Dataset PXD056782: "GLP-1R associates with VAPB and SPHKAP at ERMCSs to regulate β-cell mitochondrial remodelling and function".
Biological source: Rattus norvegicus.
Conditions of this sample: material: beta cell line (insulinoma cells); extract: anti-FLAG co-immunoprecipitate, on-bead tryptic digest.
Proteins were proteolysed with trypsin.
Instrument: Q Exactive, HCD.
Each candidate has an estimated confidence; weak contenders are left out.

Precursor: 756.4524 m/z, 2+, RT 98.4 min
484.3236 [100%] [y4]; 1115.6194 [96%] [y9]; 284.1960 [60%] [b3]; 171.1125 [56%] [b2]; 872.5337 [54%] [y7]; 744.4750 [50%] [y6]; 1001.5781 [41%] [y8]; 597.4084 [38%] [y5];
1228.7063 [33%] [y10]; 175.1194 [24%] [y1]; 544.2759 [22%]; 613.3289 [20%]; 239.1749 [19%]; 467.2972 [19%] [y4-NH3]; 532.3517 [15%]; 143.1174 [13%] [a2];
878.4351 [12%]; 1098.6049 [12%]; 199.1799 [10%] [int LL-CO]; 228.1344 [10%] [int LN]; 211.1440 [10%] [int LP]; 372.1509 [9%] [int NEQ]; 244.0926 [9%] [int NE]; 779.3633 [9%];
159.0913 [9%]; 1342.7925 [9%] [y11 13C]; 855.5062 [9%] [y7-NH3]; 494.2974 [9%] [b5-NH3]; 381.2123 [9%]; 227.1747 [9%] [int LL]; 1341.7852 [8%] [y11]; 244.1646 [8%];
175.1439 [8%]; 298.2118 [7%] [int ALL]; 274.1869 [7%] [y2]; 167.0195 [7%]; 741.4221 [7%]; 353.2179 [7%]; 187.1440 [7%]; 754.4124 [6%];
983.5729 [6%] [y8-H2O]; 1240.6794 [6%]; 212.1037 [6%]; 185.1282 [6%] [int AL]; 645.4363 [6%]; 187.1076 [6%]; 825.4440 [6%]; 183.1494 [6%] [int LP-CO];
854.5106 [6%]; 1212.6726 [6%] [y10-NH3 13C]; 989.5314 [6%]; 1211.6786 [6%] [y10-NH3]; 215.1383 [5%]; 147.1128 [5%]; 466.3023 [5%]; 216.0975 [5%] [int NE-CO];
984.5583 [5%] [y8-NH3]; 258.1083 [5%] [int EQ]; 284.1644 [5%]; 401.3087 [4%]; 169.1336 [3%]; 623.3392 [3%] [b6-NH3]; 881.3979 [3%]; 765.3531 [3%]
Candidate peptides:
1. VALLNEQFLPLVR | confident, 99%
Formula: C71H118N18O18
Precursor mass error: +2.0 ppm
Intensity explained: 74%
Bond coverage: 10 of 12
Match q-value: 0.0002
Taxon: Rattus norvegicus
Order taken from the database: V1-A2, P10-L11